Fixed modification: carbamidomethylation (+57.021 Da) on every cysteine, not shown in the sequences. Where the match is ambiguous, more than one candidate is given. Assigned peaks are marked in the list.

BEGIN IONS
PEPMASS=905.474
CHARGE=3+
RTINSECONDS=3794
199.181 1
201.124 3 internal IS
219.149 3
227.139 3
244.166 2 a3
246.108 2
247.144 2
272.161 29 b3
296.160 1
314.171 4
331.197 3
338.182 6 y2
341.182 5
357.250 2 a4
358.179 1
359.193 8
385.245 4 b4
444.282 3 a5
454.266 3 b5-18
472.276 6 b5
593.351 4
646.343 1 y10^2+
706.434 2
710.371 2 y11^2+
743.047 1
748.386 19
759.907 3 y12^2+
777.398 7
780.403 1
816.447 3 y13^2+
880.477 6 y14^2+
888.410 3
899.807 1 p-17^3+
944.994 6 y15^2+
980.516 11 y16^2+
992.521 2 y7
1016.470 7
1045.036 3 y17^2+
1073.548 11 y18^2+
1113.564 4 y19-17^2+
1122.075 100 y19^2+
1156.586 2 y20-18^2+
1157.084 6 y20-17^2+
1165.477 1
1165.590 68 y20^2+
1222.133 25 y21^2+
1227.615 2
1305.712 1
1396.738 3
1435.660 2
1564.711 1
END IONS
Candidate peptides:
1. TGIISPGEAEQLVQGLEQIRQEYR, confident, 99%
Modifications: none; Chemical formula: C117H192N34O40; Explained intensity: 79%; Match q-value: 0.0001; Protein: Argininosuccinate lyase (argH, P73257); Residues: 49-72; Organism: Synechocystis sp.; Precursor neutral mass: 2713.400 Da

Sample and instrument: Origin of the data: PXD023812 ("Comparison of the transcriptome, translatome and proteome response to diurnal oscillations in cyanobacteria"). Organism of origin: Synechocystis sp. PCC 6803 substr. GT-I. Sample conditions: strain: PCC 6803 substrain GT-I; material: cells; medium: BG-11; setting: turbidostat photobioreactor, artificial day-night light regime, 7% CO2. Protease for the digest: trypsin. Data were collected with HCD fragmentation on Q Exactive HF.